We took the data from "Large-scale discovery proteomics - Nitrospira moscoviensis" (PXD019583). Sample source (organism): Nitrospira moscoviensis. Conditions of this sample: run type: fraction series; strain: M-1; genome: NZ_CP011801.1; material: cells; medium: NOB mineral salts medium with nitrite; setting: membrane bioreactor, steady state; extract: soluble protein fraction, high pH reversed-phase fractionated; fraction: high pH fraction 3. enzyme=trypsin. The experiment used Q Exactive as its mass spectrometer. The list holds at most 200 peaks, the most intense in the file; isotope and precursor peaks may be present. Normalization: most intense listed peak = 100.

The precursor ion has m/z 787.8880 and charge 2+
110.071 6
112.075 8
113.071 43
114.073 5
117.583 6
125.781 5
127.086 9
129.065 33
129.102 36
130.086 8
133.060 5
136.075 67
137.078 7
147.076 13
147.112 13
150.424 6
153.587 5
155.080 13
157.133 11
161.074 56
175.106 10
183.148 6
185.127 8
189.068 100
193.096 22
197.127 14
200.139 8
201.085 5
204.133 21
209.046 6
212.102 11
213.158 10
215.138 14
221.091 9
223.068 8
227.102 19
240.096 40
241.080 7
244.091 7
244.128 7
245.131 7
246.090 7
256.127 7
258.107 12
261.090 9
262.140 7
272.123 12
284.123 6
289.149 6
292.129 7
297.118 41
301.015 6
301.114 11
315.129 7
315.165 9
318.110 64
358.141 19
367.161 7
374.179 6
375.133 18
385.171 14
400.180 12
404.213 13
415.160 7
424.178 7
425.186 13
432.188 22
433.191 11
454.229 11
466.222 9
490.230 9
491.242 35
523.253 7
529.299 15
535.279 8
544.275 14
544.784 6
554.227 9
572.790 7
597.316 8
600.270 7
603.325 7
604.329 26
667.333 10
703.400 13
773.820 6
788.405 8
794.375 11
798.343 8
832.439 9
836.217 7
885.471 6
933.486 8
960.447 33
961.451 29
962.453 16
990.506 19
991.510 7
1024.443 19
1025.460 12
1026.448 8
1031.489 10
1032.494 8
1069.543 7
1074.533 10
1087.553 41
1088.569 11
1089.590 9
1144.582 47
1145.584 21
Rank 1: GMEIGPGTEVLSAEGK
Assignment confidence: 99%
Alternative assignments: none close
Modifications: none; Formula: C66H111N17O25S; Mass error: -2.7 ppm; Backbone bonds with an ion: 13 of 15; From protein: Urease subunit alpha (ureC, A0A0K2G9Q9); Residues: 112-127; Taxon: Nitrospira moscoviensis; Stretches of unproven order: G1-M2, A13-E14
Peaks accounted for: 189.068: b2, 318.110: b3, 161.074: a2, 1144.582: y12, 1087.553: y11, 129.102: y1-H2O, 491.242: y5, 604.329: y6, 1145.584: y12 13C, 204.133: y2, 990.506: y10, 544.275: y11(2+), 385.171: internal PGTE, 147.112: y1, 703.400: y7, 404.213: y4, 212.102: internal GPG, 315.165: y3-H2O, 832.439: y8, 130.086: y1-NH3, 535.279: y11-H2O(2+), 933.486: y9, 991.510: y10 13C, 256.127: internal PGT, 572.790: y12(2+), 1069.543: y11-H2O
Probably co-isolated: EQGYAPEMIEM(+15.99)MK, charge 2, m/z 786.84; its peaks: 258.107: b2, 315.129: b3, 425.186: y3, 554.227: y4, 1024.443: y8